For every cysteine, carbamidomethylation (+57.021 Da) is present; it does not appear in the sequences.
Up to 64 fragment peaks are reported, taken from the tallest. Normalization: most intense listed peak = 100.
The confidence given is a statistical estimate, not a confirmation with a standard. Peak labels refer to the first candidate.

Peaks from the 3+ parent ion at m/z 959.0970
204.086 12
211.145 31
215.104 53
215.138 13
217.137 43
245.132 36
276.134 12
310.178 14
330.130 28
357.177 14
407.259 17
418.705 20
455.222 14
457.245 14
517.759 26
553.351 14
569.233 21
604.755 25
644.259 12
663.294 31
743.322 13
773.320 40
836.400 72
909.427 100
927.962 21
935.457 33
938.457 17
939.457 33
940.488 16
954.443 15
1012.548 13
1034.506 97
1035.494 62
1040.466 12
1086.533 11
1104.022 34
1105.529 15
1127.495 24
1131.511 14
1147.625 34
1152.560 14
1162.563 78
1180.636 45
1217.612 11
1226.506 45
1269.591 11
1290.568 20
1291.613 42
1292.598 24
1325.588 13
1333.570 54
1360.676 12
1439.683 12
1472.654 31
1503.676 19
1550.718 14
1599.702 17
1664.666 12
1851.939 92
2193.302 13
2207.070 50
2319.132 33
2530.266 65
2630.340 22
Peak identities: y_8 = 909.427, y_8(2+) = 455.222, y_9 = 1040.466, y_10 = 1127.495, y_11 = 1290.568, y_13 = 1550.718, b_11 = 1226.506, b_12 = 1325.588, b_12(2+) = 663.294, b_13 = 1472.654, b_10-H2O(2+) = 569.233, b_11-H2O(2+) = 604.755
Peptide: HSHEGDYLESAVFIYSMPGYSCGIR
Conf.: high, 90%
Error: -1.7 ppm | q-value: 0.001 | Protein: Twinfilin-1a isoform X1 (twf1a, A0AC58IUJ5) | Taxon: Danio rerio | Precursor neutral mass: 2874.269 Da

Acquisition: Sampled organism(s): Danio rerio. The study asks how Notch signaling affects bone regeneration after mandibular injury in zebrafish, using pharmacological Notch inhibition and conditional transgenic Notch stimulation. Proteomics of the regenerating mandible tissue was used to examine how Notch shapes the metabolic landscape of the callus. Conditions of this sample: material: regenerating mandible tissue. enzyme=trypsin. Acquisition instrument: Q Exactive HF. Fragment m/z values are singly charged equivalents where a charge could be assigned, and as recorded otherwise.